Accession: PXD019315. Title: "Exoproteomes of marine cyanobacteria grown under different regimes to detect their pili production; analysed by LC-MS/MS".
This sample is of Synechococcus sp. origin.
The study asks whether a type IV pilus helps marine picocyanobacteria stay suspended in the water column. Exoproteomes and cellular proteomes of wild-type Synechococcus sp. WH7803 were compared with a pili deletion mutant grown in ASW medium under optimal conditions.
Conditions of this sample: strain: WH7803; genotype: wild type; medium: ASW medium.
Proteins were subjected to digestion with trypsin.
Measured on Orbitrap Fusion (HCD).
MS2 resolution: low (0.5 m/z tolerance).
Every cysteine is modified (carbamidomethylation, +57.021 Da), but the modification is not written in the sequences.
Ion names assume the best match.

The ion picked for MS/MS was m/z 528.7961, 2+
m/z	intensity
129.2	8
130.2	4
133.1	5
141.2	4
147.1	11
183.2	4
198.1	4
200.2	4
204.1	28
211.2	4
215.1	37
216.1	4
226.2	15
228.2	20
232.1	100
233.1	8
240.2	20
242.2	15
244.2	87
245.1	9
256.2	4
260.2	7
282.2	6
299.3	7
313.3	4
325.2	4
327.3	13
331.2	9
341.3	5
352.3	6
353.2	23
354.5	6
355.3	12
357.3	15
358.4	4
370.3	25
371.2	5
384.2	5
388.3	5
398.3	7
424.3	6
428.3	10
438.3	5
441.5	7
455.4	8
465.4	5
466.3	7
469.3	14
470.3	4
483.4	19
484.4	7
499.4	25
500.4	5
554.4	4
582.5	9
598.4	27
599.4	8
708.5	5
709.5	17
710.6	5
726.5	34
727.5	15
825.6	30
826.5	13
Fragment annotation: y_1-H2O+ (129.2); y_1+ (147.1); a_2+ (204.1); y_2-H2O+ (226.2); b_2+ (232.1); y_2+ (244.2); b_3-H2O+ (313.3); b_3+ (331.2); y_3+ (357.3); y_3+ isotope (358.4); y_4+ (428.3); y_5+ (499.4); y_5+ isotope (500.4); y_6+ (598.4); y_6+ isotope (599.4); y_7-H2O+ (708.5); y_7-NH3+ (709.5); y_7-NH3+ isotope (710.6); y_7+ (726.5); y_7+ isotope (727.5); y_8+ (825.6); y_8+ isotope (826.5)
Best hit: ACVQVAALPK
Confidence: 99%
Formula: C46H81N13O13S; Error: -2.0 ppm; Share of listed intensity explained: 56%; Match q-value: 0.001; Protein: Reactive intermediate/imine deaminase (C7K08_04490, A0A2P7EFR7)